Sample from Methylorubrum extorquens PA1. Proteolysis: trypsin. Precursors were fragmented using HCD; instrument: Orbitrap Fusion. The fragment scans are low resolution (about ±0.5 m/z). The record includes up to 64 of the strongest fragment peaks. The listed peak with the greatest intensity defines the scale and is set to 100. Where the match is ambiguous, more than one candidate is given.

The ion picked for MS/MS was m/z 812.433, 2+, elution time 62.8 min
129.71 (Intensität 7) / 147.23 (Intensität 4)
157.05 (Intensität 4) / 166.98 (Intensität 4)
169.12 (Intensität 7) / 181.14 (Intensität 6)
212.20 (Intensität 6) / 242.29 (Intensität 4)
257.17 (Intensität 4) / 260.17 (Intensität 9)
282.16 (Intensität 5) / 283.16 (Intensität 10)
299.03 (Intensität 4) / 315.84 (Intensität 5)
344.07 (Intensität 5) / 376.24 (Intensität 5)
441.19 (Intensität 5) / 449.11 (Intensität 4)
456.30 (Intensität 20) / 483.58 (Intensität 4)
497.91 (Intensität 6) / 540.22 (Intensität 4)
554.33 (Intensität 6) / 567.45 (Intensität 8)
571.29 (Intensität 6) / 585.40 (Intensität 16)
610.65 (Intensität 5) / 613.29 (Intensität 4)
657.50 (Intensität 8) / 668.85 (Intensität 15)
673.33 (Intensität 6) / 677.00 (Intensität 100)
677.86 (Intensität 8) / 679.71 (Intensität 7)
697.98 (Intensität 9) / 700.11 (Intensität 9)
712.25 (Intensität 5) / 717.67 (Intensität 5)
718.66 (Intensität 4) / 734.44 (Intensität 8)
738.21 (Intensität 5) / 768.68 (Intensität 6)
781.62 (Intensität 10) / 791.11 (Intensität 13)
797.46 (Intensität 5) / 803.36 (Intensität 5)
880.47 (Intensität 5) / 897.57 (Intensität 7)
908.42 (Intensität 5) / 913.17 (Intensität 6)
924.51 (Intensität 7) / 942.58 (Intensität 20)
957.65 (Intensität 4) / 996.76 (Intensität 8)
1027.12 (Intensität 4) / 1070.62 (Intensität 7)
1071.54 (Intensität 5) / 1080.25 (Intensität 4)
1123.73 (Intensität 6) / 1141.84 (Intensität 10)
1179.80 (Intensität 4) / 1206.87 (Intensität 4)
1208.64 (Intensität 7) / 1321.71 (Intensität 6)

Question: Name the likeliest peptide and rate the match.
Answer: (+43.01)-LDPNAKEIDEPVLK (prob. 0.90)

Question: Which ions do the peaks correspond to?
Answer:
147.23: y1
157.05: b1
242.29: y2-H2O
260.17: y2
456.30: y4
554.33: b5
567.45: y5-H2O
585.40: y5
677.00: y12(2+)
734.44: y13(2+)
942.58: y8
1070.62: y9
1071.54: y9 M+1
1123.73: y10-H2O
1141.84: y10

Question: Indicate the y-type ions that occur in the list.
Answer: y1, y2, y4, y5, y8, y9, y10, y12 and y13.

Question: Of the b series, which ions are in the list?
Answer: b1 and b5.